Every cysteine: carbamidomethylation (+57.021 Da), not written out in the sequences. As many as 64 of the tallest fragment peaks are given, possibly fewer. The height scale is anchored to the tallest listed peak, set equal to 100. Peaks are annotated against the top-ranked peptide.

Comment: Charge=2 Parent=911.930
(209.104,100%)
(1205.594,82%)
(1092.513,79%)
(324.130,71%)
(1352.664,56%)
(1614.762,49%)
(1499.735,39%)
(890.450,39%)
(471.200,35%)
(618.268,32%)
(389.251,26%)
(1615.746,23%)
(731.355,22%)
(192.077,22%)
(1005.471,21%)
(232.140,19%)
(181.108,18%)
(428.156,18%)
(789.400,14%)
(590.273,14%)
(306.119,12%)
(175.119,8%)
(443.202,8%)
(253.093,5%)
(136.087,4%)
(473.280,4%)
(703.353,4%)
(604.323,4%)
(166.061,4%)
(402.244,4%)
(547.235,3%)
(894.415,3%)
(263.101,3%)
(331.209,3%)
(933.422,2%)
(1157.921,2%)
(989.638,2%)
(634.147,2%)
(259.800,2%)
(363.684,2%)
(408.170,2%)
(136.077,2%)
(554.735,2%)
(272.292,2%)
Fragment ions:
| m/z | ion |
|---|---|
| 175.119 | y1 +R |
| 232.140 | y2 +G |
| 331.209 | y3 +V |
| 402.244 | y4 +A |
| 473.280 | y5 +A |
| 604.323 | y6 +M |
| 789.400 | y8 +GQ |
| 890.450 | y9 +T |
| 1005.471 | y10 +D |
| 1092.513 | y11 +S |
| 1205.594 | y12 +L |
| 1352.664 | y13 +F |
| 1499.735 | y14 +F |
| 1614.762 | y15 +D |
| 209.104 | b2 +AH |
| 324.130 | b3 +D |
| 471.200 | b4 +F |
| 618.268 | b5 +F |
| 731.355 | b6 +L |
| 933.422 | b8 +SD |
| 306.119 | b3-H2O |
| 181.108 | a2 |
| 443.202 | a4 |
| 590.273 | a5 |
| 703.353 | a6 |
| 253.093 | int HD |
| 263.101 | int DF |
Rank 1: AHDFFLSDTGQMAAVGR
How sure: confident
Mods: none
Chemical formula: C79H119N23O25S
Explained intensity: 86%
Backbone bonds with an ion: 14 of 16
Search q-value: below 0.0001
Source protein: Large ribosomal subunit protein uL1 (rpl1p, A0A060HL59)
Organism: Nitrososphaera viennensis

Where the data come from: Source organism: Nitrososphaera viennensis EN76. The study examines how the soil ammonia-oxidizing archaeon Nitrososphaera viennensis responds to copper limitation induced by the chelator TETA. Transcriptomics compared copper-limited and copper-replete cultures. Proteomics covered only two copper-limited cultures harvested on day 13, with no control proteomes. Experimental condition: strain: EN76; material: cells; treatment: copper limitation (TETA chelator); time: 13 days; extract: TRIzol protein extract. The proteins had been digested by trypsin. Spectra were acquired on Q Exactive Plus. Peaks come from MaxQuant's processed lists, in which most multiply charged fragments are given as 1+.